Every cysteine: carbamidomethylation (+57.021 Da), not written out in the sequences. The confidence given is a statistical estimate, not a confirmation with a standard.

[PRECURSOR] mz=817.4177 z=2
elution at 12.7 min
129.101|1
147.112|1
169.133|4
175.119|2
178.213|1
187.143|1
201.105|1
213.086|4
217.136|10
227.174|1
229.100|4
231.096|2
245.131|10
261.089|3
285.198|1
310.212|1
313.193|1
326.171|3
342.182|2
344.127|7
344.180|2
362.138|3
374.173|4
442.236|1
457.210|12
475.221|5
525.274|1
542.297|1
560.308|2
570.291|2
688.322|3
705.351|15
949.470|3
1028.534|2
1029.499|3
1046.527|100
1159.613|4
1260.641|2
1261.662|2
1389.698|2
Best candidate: LMETIPMIPSASTSR
Assignment confidence: confident
Runners-up: none
Modifications: none; Monoisotopic mass: 1632.8215 Da; Mass error: -0.4 ppm; Cleavages seen: 7 of 14; Order not shown by the fragments: L1-M2, M7-I8, P9-S14
Annotation:
129.101|1 (n/a)
147.112|1 (n/a)
169.133|4 (n/a)
175.119|2 (y1)
178.213|1 (n/a)
187.143|1 (n/a)
201.105|1 (internal PM-CO)
213.086|4 (internal ET-H2O)
217.136|10 (a2)
227.174|1 (n/a)
229.100|4 (internal PM)
231.096|2 (internal ET)
245.131|10 (b2)
261.089|3 (internal ME)
285.198|1 (n/a)
310.212|1 (n/a)
313.193|1 (n/a)
326.171|3 (internal ETI-H2O)
342.182|2 (internal IPM)
344.127|7 (internal MET-H2O)
344.180|2 (internal ETI)
362.138|3 (internal MET)
374.173|4 (b3)
442.236|1 (n/a)
457.210|12 (b4-H2O)
475.221|5 (b4)
525.274|1 (n/a)
542.297|1 (n/a)
560.308|2 (n/a)
570.291|2 (b5-H2O)
688.322|3 (y7-NH3)
705.351|15 (y7)
949.470|3 (y9)
1028.534|2 (n/a)
1029.499|3 (y10-NH3)
1046.527|100 (y10)
1159.613|4 (y11)
1260.641|2 (n/a)
1261.662|2 (n/a)
1389.698|2 (y13)

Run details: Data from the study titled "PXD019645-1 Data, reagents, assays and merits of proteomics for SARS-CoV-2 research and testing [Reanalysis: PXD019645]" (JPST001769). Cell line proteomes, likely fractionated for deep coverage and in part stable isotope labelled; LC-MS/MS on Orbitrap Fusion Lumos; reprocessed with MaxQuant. For digestion, trypsin was used. The spectra were recorded on Orbitrap Fusion Lumos.